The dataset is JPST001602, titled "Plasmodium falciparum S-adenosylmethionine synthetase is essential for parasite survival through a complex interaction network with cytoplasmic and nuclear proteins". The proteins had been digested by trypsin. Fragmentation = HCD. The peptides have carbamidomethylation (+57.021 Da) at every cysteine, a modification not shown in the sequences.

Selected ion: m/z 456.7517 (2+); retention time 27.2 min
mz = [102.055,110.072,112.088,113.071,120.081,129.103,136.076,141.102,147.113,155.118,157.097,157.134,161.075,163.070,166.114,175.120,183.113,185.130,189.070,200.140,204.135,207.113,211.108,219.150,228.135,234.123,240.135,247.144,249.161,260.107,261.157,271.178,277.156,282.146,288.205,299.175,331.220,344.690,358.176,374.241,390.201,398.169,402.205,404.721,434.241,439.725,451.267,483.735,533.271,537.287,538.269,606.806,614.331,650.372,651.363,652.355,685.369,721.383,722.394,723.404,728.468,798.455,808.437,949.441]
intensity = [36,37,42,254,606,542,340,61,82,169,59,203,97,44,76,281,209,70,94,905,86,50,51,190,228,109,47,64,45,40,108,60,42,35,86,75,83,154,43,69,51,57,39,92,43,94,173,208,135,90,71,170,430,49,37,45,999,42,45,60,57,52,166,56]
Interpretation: NLAYYLR
Confidence: secure, 99%
Runners-up: -
Modified residues: none
Chemical formula: C43H65N11O11
Theoretical neutral mass: 911.4865 Da
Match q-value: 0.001
Precursor neutral mass: 911.489 Da
Order not shown by the fragments: none
Peaks accounted for:
| m/z | ion |
|---|---|
| 112.088 | imm. R-17 |
| 136.076 | imm. Y |
| 157.134 | internal-LA-28 |
| 175.120 | y1 |
| 185.130 | internal-LA |
| 200.140 | a2 |
| 211.108 | b2-17 |
| 228.135 | b2 |
| 249.161 | internal-YL-28 |
| 271.178 | a3 |
| 277.156 | internal-YL |
| 282.146 | b3-17 |
| 288.205 | y2 |
| 299.175 | b3 |
| 398.169 | internal-AYY |
| 434.241 | y3-17 |
| 451.267 | y3 |
| 614.331 | y4 |
| 685.369 | y5 |
| 798.455 | y6 |